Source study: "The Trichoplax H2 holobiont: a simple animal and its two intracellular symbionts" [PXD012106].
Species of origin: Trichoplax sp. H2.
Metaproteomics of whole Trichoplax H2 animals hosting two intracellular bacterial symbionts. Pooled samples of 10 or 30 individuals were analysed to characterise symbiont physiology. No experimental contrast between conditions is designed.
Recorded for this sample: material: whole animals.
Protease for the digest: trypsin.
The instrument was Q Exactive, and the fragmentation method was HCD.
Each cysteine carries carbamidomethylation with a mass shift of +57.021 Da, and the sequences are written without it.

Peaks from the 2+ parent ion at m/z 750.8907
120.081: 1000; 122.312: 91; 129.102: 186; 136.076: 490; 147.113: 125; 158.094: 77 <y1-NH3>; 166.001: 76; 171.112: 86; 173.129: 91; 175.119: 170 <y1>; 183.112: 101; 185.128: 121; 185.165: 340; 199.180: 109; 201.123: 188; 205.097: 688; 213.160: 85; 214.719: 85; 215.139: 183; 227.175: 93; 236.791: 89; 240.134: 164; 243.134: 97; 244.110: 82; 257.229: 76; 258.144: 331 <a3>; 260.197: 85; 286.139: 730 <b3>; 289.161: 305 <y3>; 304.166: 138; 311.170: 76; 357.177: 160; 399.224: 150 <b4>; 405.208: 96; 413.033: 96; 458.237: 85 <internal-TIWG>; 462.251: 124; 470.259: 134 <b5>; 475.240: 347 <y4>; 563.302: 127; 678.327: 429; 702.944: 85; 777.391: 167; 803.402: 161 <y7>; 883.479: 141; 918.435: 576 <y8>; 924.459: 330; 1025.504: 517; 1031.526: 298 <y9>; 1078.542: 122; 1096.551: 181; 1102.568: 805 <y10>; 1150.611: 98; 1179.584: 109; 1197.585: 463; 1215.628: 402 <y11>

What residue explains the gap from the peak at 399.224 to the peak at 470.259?
The match is alanine (A): gap 71.035, residue mass 71.037.

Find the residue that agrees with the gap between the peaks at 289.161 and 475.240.
It works out to 186.079, which fits tryptophan (W) (residue mass 186.079).

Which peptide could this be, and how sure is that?
DGIIAIDNTIWGGR (very strong, 99%)